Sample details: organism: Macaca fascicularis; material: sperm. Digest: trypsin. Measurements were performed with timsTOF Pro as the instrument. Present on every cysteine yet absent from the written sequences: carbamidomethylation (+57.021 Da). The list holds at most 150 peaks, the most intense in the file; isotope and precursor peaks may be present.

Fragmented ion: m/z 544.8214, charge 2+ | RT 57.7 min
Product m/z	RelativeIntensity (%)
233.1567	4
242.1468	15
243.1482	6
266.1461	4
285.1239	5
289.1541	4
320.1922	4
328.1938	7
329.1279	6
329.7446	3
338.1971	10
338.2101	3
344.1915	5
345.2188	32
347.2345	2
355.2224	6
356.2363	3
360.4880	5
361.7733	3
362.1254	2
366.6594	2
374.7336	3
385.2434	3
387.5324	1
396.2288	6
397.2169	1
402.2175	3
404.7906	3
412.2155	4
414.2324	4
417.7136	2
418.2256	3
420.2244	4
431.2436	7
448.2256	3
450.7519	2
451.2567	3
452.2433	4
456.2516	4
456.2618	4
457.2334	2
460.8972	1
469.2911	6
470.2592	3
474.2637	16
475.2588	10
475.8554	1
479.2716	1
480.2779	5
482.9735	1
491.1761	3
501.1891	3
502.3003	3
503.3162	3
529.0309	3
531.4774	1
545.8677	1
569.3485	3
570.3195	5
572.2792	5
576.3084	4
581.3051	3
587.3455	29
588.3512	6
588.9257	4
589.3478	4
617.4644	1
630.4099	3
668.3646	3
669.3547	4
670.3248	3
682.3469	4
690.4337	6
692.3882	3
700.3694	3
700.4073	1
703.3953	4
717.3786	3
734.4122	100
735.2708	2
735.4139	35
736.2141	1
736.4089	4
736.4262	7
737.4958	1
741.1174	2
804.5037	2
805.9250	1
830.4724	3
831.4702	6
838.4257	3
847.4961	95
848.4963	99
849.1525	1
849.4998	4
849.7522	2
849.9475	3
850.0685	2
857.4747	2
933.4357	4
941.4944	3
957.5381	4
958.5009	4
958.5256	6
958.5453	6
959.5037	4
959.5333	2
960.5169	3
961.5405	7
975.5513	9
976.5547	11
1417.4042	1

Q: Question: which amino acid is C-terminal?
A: Arginine (R).

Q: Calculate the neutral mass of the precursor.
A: From (m/z − 1.00728) × 2 we get 1087.628 Da.

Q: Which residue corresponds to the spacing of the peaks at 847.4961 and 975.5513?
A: Measured gap 128.0552 versus residue mass 128.0586: a match to glutamine (Q).

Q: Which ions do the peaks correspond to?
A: 345.22 -> y3 +GLR, 474.26 -> y4 +E, 587.35 -> y5 +L, 734.41 -> y6 +F, 847.50 -> y7 +L, 975.55 -> y8 +Q, 242.15 -> b2 +LQ, 502.30 -> b4 +LF, 328.19 -> y3-NH3, 456.25 -> y4-H2O, 457.23 -> y4-NH3, 570.32 -> y5-NH3, 717.38 -> y6-NH3, 830.47 -> y7-NH3, 957.54 -> y8-H2O, 958.53 -> y8-NH3, 479.27 -> y8-H2O^2, 243.15 -> b2 isotope, 588.35 -> y5 isotope, 735.41 -> y6 isotope, 848.50 -> y7 isotope, 849.50 -> y7 2nd isotope, 959.53 -> y8-NH3 isotope

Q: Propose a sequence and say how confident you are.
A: LQLFLEGLR
Match confidence: 0.99

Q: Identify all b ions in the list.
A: b2 and b4.

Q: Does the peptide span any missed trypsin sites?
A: No.